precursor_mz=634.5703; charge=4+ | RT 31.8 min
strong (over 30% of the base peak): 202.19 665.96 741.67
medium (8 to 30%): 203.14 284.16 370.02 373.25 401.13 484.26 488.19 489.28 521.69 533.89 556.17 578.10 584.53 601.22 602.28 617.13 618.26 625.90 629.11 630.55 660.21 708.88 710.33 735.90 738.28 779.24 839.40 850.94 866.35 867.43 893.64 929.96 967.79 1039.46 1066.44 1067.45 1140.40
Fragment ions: b_2 202.19, y_3 373.25, y_4 488.19, y_9 2+ 533.89, y_5 601.22, y_5 isotope 602.28, b_6-H2O 660.21, y_16 3+ 665.96, y_17 3+ 708.88, y_6 738.28, b_7 779.24, y_15 2+ 929.96, b_16 2+ 967.79, y_9 1066.44, y_9 isotope 1067.45
Likeliest peptide: SNLPEHTERYEIAQEHLDVVR
Estimated confidence: very strong, 99%
Other candidates: n/a
Mods: none
Precursor mass error: +0.3 ppm
From protein: N-acetyl-S-alkylcysteine sulfoxide monooxygenase (cmoJ, O34974)
Protein positions: 140-160
Organism: Bacillus subtilis
Neutral mass: 2534.252 Da
Residues whose order the peaks leave open: S1-N2, L3-P4, E8-I12, A13-E15, V19-R21

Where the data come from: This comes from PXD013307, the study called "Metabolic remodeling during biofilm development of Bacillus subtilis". Sample origin: Bacillus subtilis subsp. subtilis NCIB 3610 = ATCC 6051 = DSM 10. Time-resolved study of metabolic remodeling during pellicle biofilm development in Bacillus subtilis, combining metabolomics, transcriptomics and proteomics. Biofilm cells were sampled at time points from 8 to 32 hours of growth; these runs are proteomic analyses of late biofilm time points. The sample: strain: NCIB 3610; material: pellicle biofilm cells; time: 28 h. Digest: trypsin. The spectra were recorded with HCD fragmentation. Low-resolution MS/MS; allow 0.5 m/z on fragment masses.